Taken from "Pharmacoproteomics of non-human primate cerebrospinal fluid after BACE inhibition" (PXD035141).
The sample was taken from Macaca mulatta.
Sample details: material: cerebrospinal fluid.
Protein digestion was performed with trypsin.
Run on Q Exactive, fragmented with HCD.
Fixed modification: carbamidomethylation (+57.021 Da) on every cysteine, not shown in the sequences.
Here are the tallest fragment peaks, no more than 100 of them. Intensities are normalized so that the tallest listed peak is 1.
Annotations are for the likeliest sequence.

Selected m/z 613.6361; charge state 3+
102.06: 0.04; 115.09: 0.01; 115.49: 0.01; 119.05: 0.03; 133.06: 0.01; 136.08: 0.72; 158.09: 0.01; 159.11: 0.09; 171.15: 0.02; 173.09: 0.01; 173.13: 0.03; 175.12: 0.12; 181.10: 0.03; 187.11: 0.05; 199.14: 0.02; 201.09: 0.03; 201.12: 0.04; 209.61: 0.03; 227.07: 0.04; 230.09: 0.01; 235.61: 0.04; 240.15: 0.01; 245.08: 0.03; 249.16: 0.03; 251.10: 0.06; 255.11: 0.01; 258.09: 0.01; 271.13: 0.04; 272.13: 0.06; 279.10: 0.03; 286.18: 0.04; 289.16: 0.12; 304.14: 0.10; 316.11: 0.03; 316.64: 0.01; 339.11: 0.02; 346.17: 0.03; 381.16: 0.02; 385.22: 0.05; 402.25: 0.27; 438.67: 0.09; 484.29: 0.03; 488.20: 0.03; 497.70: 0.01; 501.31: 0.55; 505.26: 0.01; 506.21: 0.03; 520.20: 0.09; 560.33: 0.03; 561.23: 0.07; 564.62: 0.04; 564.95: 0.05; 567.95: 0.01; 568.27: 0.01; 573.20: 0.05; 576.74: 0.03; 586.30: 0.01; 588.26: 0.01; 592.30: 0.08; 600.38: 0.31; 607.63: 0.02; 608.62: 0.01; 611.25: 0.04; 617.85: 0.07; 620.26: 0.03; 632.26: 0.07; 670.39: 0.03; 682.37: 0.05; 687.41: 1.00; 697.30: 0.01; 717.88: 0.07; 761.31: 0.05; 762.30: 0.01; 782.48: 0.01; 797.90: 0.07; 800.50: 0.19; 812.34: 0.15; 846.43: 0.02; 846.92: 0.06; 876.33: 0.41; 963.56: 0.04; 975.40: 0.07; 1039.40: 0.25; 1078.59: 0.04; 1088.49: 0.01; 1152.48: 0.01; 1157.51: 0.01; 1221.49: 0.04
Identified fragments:
- y1, 175.12
- y2, 289.16
- y3, 402.25
- y4, 501.31
- y5, 600.38
- y6, 687.41
- y7, 800.50
- y8, 963.56
- y9, 1078.59
- b2, 304.14
- b4, 561.23
- b5, 632.26
- b5++, 316.64
- b6, 761.31
- b6++, 381.16
- b7, 876.33
- b7++, 438.67
- b8, 1039.40
- b8++, 520.20
- b9, 1152.48
- b9++, 576.74
- b10++, 620.26
- y1-NH3, 158.09
- y2-NH3, 272.13
- y3-NH3, 385.22
- y4-NH3, 484.29
- y6-NH3, 670.39
- y7-H2O, 782.48
- b2-CH4SO, 240.15
- b7-CH4SO, 812.34
- b8-CH4SO, 975.40
- b10-H2O, 1221.49
- b10-H2O++, 611.25
- prec-CH4SO+++, 592.30
- prec-H2O+++, 607.63
- internal SV-CO, 159.11
- internal VV-CO, 171.15
- internal AE-CO, 173.09
- internal LS-CO, 173.13
- internal SV, 187.11
- internal VV, 199.14
- internal AE, 201.09
- internal LS, 201.12
- internal ED-H2O, 227.07
- internal PC-CO, 230.09
- internal ED, 245.08
- internal DY-CO, 251.10
- internal PC, 258.09
- internal DY, 279.10
- internal SVV, 286.18
- internal AED, 316.11
- internal PCAED, 573.20
- imm(E), 102.06
- imm(Y), 136.08
Candidates:
1. RM(+15.99)PCAEDYLSVVLNR [very strong, 99%]
Mass error: +2.7 ppm
Precursor neutral mass: 1837.886 Da